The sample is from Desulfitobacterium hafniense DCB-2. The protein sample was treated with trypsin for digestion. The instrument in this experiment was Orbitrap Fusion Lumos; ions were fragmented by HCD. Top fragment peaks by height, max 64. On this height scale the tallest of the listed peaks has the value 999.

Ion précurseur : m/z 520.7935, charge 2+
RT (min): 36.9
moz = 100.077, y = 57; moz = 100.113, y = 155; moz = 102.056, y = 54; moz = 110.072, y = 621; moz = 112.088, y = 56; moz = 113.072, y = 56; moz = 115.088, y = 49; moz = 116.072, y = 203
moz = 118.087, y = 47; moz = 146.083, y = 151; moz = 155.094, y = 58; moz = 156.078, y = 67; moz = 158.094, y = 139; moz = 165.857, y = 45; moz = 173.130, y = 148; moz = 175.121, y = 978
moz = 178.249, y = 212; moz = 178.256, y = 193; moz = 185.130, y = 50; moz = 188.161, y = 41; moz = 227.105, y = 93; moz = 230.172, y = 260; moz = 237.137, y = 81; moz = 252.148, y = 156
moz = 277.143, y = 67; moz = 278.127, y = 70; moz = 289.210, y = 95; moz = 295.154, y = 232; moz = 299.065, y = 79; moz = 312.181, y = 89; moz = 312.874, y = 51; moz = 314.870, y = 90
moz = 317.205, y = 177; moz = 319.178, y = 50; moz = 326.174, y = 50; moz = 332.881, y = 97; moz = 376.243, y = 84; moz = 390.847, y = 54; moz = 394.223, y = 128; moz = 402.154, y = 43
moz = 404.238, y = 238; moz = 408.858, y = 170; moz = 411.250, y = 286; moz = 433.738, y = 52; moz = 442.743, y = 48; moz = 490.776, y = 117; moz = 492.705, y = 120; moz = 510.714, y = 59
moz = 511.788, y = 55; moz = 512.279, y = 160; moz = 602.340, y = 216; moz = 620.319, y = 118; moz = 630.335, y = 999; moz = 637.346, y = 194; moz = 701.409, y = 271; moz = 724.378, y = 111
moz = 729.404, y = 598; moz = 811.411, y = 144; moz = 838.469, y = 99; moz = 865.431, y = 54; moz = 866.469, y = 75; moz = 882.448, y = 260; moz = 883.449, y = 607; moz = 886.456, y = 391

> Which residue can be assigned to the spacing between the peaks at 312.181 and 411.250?
That is a gap of 99.069, so it matches valine (V) (residue mass 99.068).

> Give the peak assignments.
- y(1), 175.121
- y(2), 312.181
- y(3), 411.250
- y(5), 637.346
- y(5)++, 319.178
- y(6), 724.378
- b(1), 317.205
- b(2), 404.238
- b(4), 630.335
- b(5), 729.404
- b(6), 866.469
- b(6)++, 433.738
- y(1)-NH3, 158.094
- y(2)-NH3, 295.154
- y(3)-NH3, 394.223
- y(5)-NH3, 620.319
- a(1), 289.210
- a(2), 376.243
- a(4), 602.340
- a(5), 701.409
- a(6), 838.469
- precursor-H2O++, 511.788
- precursor-NH3++, 512.279
- int(PE), 227.105
- int(VH), 237.137
- int(PEV), 326.174
- immonium E, 102.056
- immonium H, 110.072
- immonium R-NH3, 112.088
- tag ion, 230.172

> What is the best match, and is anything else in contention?
[TMT6plex]-SSPEVHR
P(correct): 90%